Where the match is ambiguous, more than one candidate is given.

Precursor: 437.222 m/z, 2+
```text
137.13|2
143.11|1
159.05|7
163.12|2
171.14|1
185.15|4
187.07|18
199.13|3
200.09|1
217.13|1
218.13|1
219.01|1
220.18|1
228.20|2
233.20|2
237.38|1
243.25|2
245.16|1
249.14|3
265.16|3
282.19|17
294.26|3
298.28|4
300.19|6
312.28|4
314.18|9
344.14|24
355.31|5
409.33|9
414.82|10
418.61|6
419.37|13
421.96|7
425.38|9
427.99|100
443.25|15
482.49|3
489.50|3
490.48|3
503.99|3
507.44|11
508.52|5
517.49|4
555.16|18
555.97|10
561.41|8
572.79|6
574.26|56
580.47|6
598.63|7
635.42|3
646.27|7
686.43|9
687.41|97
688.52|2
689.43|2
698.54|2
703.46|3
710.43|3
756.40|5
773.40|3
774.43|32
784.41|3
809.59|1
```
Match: VSLMEER(+10.01), confident
Elemental formula: C29[13C]6H62N6[15N]4O13S | Calculated mass: 872.4301 Da | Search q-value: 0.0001 | Source protein: HesA/MoeB(Molybdopterin biosynthesis)/ThiF family protein (NWMN_1530, A0A0H3K8V9) | Organism: Staphylococcus aureus
Peak labels: 427.99 is parent-H2O^2+, 687.41 is y5, 574.26 is y4, 774.43 is y6, 344.14 is y5^2+, 187.07 is b2, 282.19 is b3-H2O, 443.25 is y3, 314.18 is y2, 159.05 is a2, 300.19 is b3, 756.40 is y6-H2O, 185.15 is y1, 688.52 is y5 isotope

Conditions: Sample origin: Staphylococcus aureus subsp. aureus str. Newman. Recorded for this sample: strain: Newman; material: cells; medium: chemically defined medium without methionine; treatment: methionine addition after methionine deprivation; dose: 10 mM methionine. Digestion enzyme: trypsin. MS2 resolution: low (0.5 m/z tolerance).